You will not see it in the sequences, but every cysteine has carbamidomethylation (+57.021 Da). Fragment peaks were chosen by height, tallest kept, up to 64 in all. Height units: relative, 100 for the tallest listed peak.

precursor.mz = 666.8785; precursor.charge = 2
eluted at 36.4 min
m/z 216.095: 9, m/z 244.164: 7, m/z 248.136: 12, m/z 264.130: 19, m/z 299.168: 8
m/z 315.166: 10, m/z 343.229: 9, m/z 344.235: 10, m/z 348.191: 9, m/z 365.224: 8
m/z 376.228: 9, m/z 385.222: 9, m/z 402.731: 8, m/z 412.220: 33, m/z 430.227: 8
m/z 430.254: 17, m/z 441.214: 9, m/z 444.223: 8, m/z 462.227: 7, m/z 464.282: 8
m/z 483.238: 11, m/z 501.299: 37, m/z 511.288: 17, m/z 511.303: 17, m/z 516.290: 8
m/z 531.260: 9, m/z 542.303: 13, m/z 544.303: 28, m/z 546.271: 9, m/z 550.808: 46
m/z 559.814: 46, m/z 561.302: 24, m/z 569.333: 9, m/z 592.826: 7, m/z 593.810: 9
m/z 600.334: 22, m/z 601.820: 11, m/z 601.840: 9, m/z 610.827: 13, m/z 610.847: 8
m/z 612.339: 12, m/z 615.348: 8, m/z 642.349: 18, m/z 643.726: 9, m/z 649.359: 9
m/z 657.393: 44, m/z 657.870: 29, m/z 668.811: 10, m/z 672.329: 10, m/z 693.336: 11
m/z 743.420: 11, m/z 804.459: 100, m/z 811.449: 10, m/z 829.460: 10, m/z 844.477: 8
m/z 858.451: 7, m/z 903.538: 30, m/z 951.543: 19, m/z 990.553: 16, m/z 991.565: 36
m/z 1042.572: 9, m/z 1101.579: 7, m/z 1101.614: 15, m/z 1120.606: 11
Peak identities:
QS internal 216.095
y2 244.164
QSV internal 315.166
y3 343.229
y7^2+ 402.731
b4-H2O 412.220
b4 430.227
b5-H2O 511.288
y5 544.303
y10-H2O^2+ 550.808
y10^2+ 559.814
y11-NH3^2+ 601.820
y6 657.393
p-H2O^2+ 657.870
y7 804.459
y8 903.538
y9 990.553
y10-NH3 1101.579
Candidate peptides:
1) LTQSVFLNSVPK - confident, 99%
Chemical formula: C61H101N15O18 | Monoisotopic mass: 1331.7449 Da | Error: -1.8 ppm | Source protein: Sulfotransferase family protein (CCNA_01156, A0A0H3C5R1) | Residues: 24-35 | Species: Caulobacter vibrioides | Precursor neutral mass: 1331.742 Da | Order not shown by the fragments: L1-T2, N8-S9, P11-K12

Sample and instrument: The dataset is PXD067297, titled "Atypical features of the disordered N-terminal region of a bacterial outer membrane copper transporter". Organism: Caulobacter vibrioides NA1000. Protein digestion was performed with trypsin. Recorded on timsTOF Pro.